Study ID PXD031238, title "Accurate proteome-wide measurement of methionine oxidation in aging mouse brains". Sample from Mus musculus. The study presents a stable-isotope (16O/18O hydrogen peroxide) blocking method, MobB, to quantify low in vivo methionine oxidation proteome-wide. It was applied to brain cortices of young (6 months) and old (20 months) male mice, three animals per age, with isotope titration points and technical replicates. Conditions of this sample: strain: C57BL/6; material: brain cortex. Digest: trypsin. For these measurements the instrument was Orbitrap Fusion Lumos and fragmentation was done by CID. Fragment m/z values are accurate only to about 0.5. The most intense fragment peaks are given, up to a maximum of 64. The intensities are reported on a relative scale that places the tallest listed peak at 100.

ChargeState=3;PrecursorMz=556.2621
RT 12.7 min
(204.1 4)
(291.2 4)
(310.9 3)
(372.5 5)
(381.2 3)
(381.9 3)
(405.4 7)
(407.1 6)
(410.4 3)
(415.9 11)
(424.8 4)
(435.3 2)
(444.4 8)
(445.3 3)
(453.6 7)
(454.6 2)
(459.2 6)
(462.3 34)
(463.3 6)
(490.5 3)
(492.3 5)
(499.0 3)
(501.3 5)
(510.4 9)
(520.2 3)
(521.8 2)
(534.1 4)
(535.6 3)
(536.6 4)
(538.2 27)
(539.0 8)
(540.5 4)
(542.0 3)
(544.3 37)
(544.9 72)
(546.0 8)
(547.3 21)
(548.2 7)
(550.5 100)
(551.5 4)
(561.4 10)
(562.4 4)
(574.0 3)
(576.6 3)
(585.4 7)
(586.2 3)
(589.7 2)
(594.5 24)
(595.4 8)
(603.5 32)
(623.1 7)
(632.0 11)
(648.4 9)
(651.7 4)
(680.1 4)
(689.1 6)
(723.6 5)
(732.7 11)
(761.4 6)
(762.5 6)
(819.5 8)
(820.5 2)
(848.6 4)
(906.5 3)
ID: RTNSTGGSSGNSVGGGSGK
Chance of being right: 0.99
PTMs: none; Formula: C62H107N25O29; Calculated mass: 1665.7667 Da; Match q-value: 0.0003; Protein match: ELKS/Rab6-interacting/CAST family member 1 (Erc1, Q99MI1); Species: Mus musculus
What each peak is:
291.2 y3
405.4 y5
462.3 y6
561.4 y7
648.4 y8
762.5 y9
819.5 y10
410.4 y10++
906.5 y11
459.2 b4
761.4 b8
848.6 b9
424.8 b9++
510.4 b11++
603.5 b13++
632.0 b14++
732.7 b17++
415.9 b9-H2O++
544.9 b12-H2O++
594.5 b13-H2O++
444.4 b10-H2O++ or y6-H2O
550.5 parent-H2O+++
463.3 y6 M+1
562.4 y7 M+1
820.5 y10 M+1